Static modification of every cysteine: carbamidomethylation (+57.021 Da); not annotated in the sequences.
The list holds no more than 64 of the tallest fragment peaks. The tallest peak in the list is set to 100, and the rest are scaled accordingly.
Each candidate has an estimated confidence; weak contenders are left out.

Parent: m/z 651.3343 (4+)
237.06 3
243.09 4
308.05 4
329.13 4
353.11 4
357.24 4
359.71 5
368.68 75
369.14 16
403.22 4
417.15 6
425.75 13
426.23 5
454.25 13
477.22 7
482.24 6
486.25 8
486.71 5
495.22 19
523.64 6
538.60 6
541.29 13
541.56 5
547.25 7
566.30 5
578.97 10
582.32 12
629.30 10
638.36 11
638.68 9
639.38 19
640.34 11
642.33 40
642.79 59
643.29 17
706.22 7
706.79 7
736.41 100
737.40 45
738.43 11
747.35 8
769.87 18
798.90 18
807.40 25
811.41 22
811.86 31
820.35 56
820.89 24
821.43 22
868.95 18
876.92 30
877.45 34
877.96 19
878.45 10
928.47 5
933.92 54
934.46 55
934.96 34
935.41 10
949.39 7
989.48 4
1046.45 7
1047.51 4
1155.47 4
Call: KLDMASTGNAGGAHNLTLNPGQGHLK (probable)
Chemical formula: C109H180N36O36S | Bond coverage: 10 of 25 | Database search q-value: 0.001 | Protein: Metalloprotease PmbA (pmbA, A0A1E7YQQ0) | Location: 333-358 | Protein's organism: Acidithiobacillus caldus
Annotation:
mz,ion
454.25,y(4)
582.32,y(5)
639.38,y(6)
736.41,y(7)
368.68,y(7)^2
425.75,y(8)^2
482.24,y(9)^2
807.40,y(16)^2
928.47,y(19)^2
357.24,b(3)
747.35,b(7)
989.48,b(10)
1046.45,b(11)
820.35,b(17)^2
876.92,b(18)^2
934.46,b(19)^2
243.09,y(2)-NH3
541.29,b(5)-H2O
629.30,b(6)-NH3
811.41,b(17)-H2O^2
329.13,a(3)
769.87,b(16)^2 or y(15)-H2O^2
737.40,y(7)+i

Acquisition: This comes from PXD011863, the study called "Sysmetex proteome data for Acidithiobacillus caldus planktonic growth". In terms of species, the sample is from Acidithiobacillus caldus. Recorded for this sample: material: planktonic cells. Proteins were digested with trypsin. Mass spectrometer used: LTQ Orbitrap Elite. Fragment tolerance: 0.5 m/z.